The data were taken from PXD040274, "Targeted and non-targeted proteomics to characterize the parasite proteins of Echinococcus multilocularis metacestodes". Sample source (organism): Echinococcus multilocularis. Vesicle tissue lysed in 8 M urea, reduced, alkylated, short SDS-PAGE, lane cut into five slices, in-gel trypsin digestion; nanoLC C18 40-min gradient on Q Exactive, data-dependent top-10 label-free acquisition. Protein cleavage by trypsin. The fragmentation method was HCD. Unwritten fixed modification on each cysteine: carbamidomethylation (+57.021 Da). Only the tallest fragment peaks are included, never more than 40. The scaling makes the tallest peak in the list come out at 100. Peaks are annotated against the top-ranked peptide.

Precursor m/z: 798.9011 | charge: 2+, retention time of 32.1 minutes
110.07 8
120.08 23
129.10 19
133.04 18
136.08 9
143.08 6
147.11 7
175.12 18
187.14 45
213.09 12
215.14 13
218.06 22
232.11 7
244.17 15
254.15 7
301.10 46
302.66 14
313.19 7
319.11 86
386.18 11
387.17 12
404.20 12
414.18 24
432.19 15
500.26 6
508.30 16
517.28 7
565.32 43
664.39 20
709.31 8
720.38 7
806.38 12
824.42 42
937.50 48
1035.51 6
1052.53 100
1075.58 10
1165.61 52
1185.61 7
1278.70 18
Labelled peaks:
  175.12 y1 +R
  508.30 y4 +PHV
  565.32 y5 +G
  664.39 y6 +V
  824.42 y7 +C
  937.50 y8 +L
  1052.53 y9 +D
  1165.61 y10 +I
  1278.70 y11 +L
  218.06 b2 +CG
  319.11 b3 +T
  432.19 b4 +L
  404.20 y7-NH3^2
  1035.51 y9-NH3
  301.10 b3-H2O
  414.18 b4-H2O
  133.04 a1
  187.14 int. TL-CO
  215.14 int. TL
  254.15 int. VGP
  110.07 immonium H
Candidate: CGTLIDLCVGPHVR
Reliability: 99%
Other candidates: none
Chemical formula: C67H113N21O20S2
Calculated monoisotopic mass: 1595.7912 Da
Mass error: -2.2 ppm
Share of listed intensity explained: 77%
Cleavages seen: 10 of 13
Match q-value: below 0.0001
From protein: threonine--tRNA ligase (EmuJ_000375800, A0A068Y0I8)
Position in protein: 243-256
Protein's organism: Echinococcus multilocularis
Observed mass: 1595.788 Da
Order not fixed by the main ion series: C1-G2, P11-V13